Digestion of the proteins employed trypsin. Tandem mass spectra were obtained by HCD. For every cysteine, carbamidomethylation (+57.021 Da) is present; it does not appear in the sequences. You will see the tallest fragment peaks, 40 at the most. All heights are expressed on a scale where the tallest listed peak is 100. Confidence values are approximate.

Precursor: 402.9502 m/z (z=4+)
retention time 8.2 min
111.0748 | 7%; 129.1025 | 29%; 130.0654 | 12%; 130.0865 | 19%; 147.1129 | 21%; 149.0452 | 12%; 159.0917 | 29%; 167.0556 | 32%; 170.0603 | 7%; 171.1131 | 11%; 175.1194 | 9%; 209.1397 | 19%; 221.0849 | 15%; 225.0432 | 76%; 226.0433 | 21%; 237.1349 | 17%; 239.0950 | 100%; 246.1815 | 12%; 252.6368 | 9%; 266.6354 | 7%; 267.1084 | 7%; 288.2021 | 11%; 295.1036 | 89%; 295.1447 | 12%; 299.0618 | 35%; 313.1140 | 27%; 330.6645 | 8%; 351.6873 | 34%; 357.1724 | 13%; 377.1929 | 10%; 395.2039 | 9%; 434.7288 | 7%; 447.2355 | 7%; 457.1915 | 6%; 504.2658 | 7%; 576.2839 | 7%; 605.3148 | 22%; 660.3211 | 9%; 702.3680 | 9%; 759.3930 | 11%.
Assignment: HVSAHGAVHHENWK
Confidence: 99%
Error: +0.7 ppm
Bond coverage: 10 of 13
Order not shown by the fragments: H1-V2, S3-A4, N12-W13
Fragment assignments: 147.1129 [y1]; 447.2355 [y3]; 576.2839 [y4]; 357.1724 [y5++]; 237.1349 [b2]; 395.2039 [b4]; 266.6354 [b5++]; 295.1447 [b6++]; 660.3211 [b7]; 330.6645 [b7++]; 759.3930 [b8]; 129.1025 [y1-H2O]; 130.0865 [y1-NH3]; 377.1929 [b4-H2O]; 209.1397 [a2]; 159.0917 [imm W]